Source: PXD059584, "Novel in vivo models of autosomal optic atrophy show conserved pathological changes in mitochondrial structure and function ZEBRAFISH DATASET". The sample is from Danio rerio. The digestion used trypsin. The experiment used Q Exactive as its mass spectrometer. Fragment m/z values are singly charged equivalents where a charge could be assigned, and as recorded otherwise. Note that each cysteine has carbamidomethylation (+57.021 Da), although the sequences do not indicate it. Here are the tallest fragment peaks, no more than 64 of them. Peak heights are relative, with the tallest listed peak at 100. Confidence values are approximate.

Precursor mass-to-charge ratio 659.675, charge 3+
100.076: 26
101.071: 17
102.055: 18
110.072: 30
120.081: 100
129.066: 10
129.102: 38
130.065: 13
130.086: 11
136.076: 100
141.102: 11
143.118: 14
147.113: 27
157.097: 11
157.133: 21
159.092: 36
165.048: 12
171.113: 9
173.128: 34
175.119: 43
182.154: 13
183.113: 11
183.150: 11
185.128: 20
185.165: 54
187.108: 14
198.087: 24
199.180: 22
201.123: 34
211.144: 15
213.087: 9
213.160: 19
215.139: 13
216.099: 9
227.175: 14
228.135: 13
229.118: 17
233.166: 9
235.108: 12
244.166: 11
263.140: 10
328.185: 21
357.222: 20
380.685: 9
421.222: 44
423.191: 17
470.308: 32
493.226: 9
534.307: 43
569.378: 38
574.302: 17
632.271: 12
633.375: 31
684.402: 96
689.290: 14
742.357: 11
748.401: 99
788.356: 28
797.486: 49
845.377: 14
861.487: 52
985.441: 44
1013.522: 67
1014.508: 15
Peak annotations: 175.119 = y1 +R, 421.222 = y3 +VM(+15.99), 534.307 = y4 +L, 633.375 = y5 +V, 748.401 = y6 +D, 861.487 = y7 +L, 185.128 = b2 +LA, 632.271 = b6, 689.290 = b7 +G, 788.356 = b8 +V, 845.377 = b9 +G, 357.222 = y3-CH4SO, 470.308 = y4-CH4SO, 569.378 = y5-CH4SO, 684.402 = y6-CH4SO, 797.486 = y7-CH4SO, 985.441 = b11-H2O, 157.133 = a2, 198.087 = internal-GAS-H2O, 216.099 = internal-GAS, 228.135 = internal-VGA, 328.185 = internal-LDV, 101.071 = Imm-Q
Call: LADM(+15.99)GQGVGASLLDVLVM(+15.99)R, 99%
Modified residues: oxidation on M4 and oxidation on M18; Bonds covered: 11 of 18; Species: Danio rerio; Precursor neutral mass: 1976.003 Da; Order not fixed by the main ion series: L1-A2, D3-Q6, A10-L12, V17-M18